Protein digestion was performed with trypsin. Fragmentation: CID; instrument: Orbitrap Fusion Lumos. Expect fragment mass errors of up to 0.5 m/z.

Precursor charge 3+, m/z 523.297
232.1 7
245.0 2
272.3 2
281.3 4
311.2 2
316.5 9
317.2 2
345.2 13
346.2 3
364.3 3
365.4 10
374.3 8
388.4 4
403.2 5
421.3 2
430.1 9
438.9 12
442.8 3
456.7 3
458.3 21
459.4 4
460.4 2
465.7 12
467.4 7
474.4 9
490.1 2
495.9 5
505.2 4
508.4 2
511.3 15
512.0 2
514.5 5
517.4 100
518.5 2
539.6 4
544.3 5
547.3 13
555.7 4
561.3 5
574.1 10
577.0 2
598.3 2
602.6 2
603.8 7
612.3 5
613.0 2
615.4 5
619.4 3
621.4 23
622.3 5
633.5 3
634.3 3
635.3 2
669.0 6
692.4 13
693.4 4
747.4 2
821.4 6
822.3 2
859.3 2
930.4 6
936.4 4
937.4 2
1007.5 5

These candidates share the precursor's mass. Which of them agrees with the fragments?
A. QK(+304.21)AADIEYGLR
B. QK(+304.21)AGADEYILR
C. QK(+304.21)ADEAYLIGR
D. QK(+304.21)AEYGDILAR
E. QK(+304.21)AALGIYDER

The answer is C. Matched b and y ions: 8 for A, 7 for B, 19 for C, 5 for D and 5 for E.

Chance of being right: 0.99
Peak identities: {"p-H2O+++": 517.4, "y5": 621.4, "y4": 458.3, "y3": 345.2, "y6": 692.4, "b5++": 438.9, "b6-NH3++ or b6-H2O++": 465.7, "b6++": 474.4, "b5-H2O++ or b5-NH3++": 430.1, "y2": 232.1, "y7": 821.4, "b9++": 669.0, "b8++": 612.3, "y9": 1007.5, "b2": 561.3, "y5 13C": 622.3, "b2-NH3": 544.3, "b7++": 555.7, "y8": 936.4, "y4 13C": 459.4, "y6 13C": 693.4, "y7 13C": 822.3, "y5++": 311.2, "y8 13C": 937.4, "b4": 747.4}